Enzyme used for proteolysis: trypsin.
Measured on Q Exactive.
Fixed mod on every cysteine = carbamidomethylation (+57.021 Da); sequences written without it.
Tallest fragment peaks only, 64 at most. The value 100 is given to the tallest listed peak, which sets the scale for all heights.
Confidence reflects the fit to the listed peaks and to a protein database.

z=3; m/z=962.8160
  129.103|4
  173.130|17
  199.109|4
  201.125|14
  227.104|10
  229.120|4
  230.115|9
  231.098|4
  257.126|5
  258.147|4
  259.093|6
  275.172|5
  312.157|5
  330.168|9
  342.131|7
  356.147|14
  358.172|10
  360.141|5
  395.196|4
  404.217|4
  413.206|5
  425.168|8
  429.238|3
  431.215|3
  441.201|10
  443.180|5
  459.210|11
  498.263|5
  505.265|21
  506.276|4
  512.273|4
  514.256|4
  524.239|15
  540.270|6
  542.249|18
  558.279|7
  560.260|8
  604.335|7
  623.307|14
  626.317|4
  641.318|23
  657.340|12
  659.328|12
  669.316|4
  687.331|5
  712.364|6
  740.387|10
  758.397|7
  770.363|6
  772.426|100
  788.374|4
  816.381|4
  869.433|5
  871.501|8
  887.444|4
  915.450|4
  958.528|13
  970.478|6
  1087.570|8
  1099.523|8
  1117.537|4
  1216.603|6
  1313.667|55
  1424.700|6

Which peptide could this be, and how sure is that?
TVEETVVETEVTQQPEESVPAVTEQK, 0.99

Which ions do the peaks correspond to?
y1-H2O 129.103
a2 173.130
internal PE-CO 199.109
b2 201.125
internal PE 227.104
internal VE 229.120
internal TQ 230.115
internal ET 231.098
internal QQ 257.126
y2-NH3 258.147
internal EE 259.093
y2 275.172
b3-H2O 312.157
b3 330.168
internal EET-H2O 342.131
internal PEE 356.147
internal TQQ 358.172
internal EET 360.141
y3 404.217
internal ESVP 413.206
internal ETVV 429.238
a4 431.215
b4-H2O 441.201
internal PEES 443.180
b4 459.210
internal PAVTE 498.263
y4 505.265
b5-H2O 542.249
b5 560.260
y5 604.335
internal PAVTEQ 626.317
b6-H2O 641.318
y12²⁺ 657.340
b6 659.328
y13-H2O²⁺ 712.364
b7-H2O 740.387
b7 758.397
y7 772.426
b8-H2O 869.433
y8 871.501
b8 887.444
y9 958.528
b9-H2O 970.478
y10 1087.570
b10-H2O 1099.523
b10 1117.537
b11 1216.603
y12 1313.667
y13-NH3 1424.700

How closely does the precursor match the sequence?
The m/z calculates to 962.8083, so the error is +8.0 ppm.